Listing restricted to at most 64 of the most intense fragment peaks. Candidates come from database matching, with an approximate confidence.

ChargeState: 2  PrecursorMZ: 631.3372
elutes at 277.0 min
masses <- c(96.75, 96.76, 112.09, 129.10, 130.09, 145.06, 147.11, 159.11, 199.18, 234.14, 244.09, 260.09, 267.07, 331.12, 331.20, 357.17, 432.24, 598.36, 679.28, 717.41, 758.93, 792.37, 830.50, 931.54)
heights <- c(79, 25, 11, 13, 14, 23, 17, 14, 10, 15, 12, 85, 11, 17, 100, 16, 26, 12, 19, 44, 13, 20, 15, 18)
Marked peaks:
y1: 147.11
y2: 234.14
y3: 331.20
y4: 432.24
y7: 717.41
y8: 830.50
y9: 931.54
b2: 145.06
b3: 260.09
b4: 331.12
y1-H2O: 129.10
y1-NH3: 130.09
internal GDA: 244.09
Likeliest peptide: SGDATIATLTPSK [0.99]
Mods: none
Share of listed intensity explained: 63%
Bond coverage: 9 of 12
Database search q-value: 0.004
Measured neutral mass: 1260.660 Da
Residues whose order the peaks leave open: S1-G2, A7-L9

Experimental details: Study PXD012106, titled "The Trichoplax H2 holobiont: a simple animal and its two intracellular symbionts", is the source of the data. Organism: Trichoplax sp. H2. Protease: trypsin. Fragmentation by HCD; spectra measured on Q Exactive.